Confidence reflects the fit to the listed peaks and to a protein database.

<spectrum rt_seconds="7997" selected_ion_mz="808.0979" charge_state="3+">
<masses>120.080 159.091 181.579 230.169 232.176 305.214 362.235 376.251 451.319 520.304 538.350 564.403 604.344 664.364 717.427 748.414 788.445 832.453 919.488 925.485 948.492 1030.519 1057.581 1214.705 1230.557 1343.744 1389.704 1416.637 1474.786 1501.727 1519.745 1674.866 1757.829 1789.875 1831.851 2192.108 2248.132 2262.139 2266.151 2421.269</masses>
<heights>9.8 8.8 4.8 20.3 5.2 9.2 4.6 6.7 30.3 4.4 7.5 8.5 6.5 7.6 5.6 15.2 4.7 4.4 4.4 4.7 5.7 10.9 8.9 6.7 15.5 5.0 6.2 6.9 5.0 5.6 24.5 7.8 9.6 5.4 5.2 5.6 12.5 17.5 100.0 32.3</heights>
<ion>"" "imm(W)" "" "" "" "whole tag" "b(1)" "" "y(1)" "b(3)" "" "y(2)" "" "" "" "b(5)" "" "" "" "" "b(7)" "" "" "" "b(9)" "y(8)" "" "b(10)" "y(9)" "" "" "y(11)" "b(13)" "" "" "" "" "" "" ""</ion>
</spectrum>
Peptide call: (tmtpro)-GTGLDEAMEWLVETLK(tmtpro) and a sodium ion in place of a proton (+21.982 Da), position not fixed by the fragments 90%

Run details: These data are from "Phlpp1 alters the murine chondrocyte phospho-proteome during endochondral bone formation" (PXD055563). Sample from Mus musculus. The digest was prepared with trypsin. Mass spectrometer: Orbitrap Fusion Lumos.